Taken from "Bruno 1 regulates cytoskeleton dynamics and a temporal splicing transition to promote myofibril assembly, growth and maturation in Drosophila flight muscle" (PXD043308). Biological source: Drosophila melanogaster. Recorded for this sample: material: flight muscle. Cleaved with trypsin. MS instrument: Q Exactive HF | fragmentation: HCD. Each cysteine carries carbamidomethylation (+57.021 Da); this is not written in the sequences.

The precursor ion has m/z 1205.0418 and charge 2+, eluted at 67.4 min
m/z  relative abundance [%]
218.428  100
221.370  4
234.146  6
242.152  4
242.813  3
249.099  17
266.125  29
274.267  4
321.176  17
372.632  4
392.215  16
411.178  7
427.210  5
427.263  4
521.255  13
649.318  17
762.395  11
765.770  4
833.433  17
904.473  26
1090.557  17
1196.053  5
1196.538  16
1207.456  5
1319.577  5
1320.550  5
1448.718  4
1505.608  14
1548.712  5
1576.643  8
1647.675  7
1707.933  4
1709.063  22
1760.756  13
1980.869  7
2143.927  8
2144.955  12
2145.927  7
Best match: HQYGNTCTEDLWAALQEASSK
Certainty: 99%
PTMs: only the fixed ones | Precursor error: -0.5 ppm | Share of listed intensity explained: 58% | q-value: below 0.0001 | Measured neutral mass: 2408.069 Da | Residues the ladder does not order: H1-Q2, G4-L11, S20-K21
Marked peaks:
y2	234.146
y3	321.176
y4	392.215
y5	521.255
y6	649.318
y7	762.395
y8	833.433
y9	904.473
y10	1090.557
y18	1980.869
y19	2143.927
b2	266.125
b12	1505.608
b13	1576.643
b14	1647.675
b15	1760.756
b2-NH3	249.099
b3-H2O	411.178
precursor-H2O(2+)	1196.053
precursor-NH3(2+)	1196.538
int. LQ	242.152